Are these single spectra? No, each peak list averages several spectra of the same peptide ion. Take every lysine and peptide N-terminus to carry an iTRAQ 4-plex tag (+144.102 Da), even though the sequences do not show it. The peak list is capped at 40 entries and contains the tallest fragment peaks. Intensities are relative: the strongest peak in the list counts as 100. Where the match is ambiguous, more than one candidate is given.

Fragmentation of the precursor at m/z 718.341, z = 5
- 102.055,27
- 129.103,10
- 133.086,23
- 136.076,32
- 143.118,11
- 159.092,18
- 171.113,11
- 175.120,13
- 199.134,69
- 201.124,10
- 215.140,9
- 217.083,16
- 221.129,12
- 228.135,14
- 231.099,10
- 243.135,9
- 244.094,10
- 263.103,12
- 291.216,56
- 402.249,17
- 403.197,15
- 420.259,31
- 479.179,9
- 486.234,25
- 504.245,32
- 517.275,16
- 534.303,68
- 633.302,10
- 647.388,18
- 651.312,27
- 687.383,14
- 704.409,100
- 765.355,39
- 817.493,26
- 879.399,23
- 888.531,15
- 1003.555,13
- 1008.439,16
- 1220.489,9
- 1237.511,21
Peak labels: y(1) = 291.216, y(2) = 420.259, y(3) = 534.303, y(4) = 647.388, y(5) = 704.409, y(6) = 817.493, y(7) = 888.531, y(8) = 1003.555, b(2) = 403.197, b(3) = 504.245, b(4) = 651.312, b(5) = 765.355, b(6) = 879.399, b(7) = 1008.439, b(9) = 1237.511, y(2)-H2O = 402.249, y(3)-NH3 = 517.275, y(5)-NH3 = 687.383, b(3)-H2O = 486.234, b(4)-H2O = 633.302, b(9)-NH3 = 1220.489, internal LG-CO = 143.118, internal LG = 171.113, internal IE-CO = 215.140, internal DT = 217.083, internal LN = 228.135, internal ET = 231.099, internal IE = 243.135, internal NE = 244.094, internal FD = 263.103, internal DTFD = 479.179, immonium E = 102.055
Best match: EETFNNENDIEGNTEEIVDTFDALGLNEK, very high
Mods: only the fixed ones; Elemental formula: C147[13C]6H235N37[15N]2O60; Monoisotopic mass: 3586.6678 Da; Matched intensity: 79%; Cleavages seen: 15 of 28

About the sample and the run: organism=Plasmodium falciparum. The spectra were recorded with HCD fragmentation.